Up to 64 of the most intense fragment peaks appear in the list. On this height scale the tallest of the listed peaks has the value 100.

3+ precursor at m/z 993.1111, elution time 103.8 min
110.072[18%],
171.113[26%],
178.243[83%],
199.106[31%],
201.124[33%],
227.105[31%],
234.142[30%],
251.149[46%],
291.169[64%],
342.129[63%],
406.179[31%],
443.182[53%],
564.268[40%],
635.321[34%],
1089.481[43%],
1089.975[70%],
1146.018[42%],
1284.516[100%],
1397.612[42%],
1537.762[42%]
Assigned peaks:
110.072  immonium H
171.113  a2+
199.106  b2+
227.105  internal PE
234.142  y2+
251.149  internal LH
291.169  y3+
342.129  internal PED
443.182  b4+
564.268  y6+
1089.481  y20++
1089.975  y20++ M+1
1146.018  y21++
1284.516  y13+
1397.612  y14+
Match: TPEDLMLNWDDLHLGNDAEYASADGSK (90%)
PTMs: none | Chemical formula: C127H189N33O48S | Precursor mass error: +1.0 ppm | Explained intensity: 76% | Bond coverage: 9 of 26 | Neutral mass: 2976.311 Da | Residues whose order the peaks leave open: T1-P2, E3-D4, L5-M6, N8-H13, G15-A21, S22-D24, S26-K27

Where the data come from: The sample: organism: Saccharomyces cerevisiae. Proteins were proteolysed with trypsin. Fragment ions were generated by HCD.